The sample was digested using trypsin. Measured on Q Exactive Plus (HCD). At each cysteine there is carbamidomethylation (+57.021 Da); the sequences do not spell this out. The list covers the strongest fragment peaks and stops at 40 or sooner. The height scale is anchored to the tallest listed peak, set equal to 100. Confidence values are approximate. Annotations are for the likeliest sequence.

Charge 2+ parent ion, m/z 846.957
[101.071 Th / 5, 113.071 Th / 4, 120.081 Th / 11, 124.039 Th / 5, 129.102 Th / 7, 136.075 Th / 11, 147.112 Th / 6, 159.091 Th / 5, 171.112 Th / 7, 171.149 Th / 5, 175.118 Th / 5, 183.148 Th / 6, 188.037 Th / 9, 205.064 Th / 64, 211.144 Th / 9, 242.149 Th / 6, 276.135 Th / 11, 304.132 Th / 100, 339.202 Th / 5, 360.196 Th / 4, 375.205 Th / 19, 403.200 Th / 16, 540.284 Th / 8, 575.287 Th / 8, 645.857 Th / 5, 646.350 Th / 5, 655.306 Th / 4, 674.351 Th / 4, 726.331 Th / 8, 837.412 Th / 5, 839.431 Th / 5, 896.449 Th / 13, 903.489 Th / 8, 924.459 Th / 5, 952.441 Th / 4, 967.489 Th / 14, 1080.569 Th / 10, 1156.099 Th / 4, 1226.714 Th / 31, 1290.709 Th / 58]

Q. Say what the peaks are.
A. 147.112 is y1 +K, 540.284 is y4 +FM(ox)V, 655.306 is y5 +D, 839.431 is y7 +IA, 896.449 is y8 +G, 967.489 is y9 +A, 1080.569 is y10 +I, 1290.709 is y12 +PL, 645.857 is y12^2, 205.064 is b2 +GM(ox), 304.132 is b3 +V, 403.200 is b4 +V, 129.102 is y1-H2O, 375.205 is y3-H2O, 903.489 is y9-CH4SO, 1226.714 is y12-CH4SO, 339.202 is b4-CH4SO, 276.135 is a3, 171.112 is GI internal, 183.148 is PL-CO internal, 211.144 is PL internal, 242.149 is IAG internal, 120.081 is imm F

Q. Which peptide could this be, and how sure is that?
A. GM(ox)VVPLIAGIADFM(ox)VK (high)

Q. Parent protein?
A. Malic enzyme (Mp_7g17310, A0AAF6C0Q8), residues 457 to 472; the same sequence is also encoded elsewhere (other genes: 1).

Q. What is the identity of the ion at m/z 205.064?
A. At m/z 205.064: b2, corresponding to the first 2 residues (GM), charge 1+.